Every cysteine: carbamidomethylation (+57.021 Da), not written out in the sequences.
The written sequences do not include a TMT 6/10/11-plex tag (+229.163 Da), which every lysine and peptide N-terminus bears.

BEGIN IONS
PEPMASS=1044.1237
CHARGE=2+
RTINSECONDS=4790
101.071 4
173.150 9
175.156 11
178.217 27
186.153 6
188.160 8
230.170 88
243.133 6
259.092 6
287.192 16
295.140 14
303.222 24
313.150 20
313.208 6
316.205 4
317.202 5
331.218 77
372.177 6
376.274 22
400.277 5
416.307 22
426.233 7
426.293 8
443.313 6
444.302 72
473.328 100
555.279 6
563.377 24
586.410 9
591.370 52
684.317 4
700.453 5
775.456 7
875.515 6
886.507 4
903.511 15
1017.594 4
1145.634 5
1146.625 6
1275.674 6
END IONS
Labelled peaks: 101.07 is immonium Q, 230.17 is intact tag, 243.13 is internal-IE, 259.09 is internal-EE, 295.14 is internal-PSQ-H2O, 303.22 is a(1), 313.15 is internal-PSQ, 331.22 is b(1), 372.18 is internal-IEE, 376.27 is y(1), 416.31 is a(2), 426.23 is internal-PSQI, 426.29 is b(2)-H2O, 444.30 is b(2), 473.33 is y(2), 555.28 is internal-PSQIE, 563.38 is a(3), 586.41 is y(3), 591.37 is b(3), 684.32 is internal-PSQIEE, 700.45 is y(4), 775.46 is b(5), 875.52 is a(6), 903.51 is b(6), 1145.63 is b(8)
Ranked matches:
1. TLFPSQIEELNLPK (fairly confident, 90%)
Mods: only the fixed ones | Elemental formula: C91[13C]8H161N19[15N]2O27 | Calculated mass: 2086.2080 Da | Error: +11.9 ppm | Bonds covered: 10 of 13 | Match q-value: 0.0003 | Protein match: Serine protease inhibitor A3K (Serpina3k, P07759) | Residues: 301-314 | Organism: Mus musculus | Neutral mass: 2086.233 Da

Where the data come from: Origin (species): Mus musculus. Sample details: run type: fraction series; material: tibialis anterior muscle. Digestion of the proteins employed trypsin. Which instrument and fragmentation? LTQ Orbitrap Elite and HCD.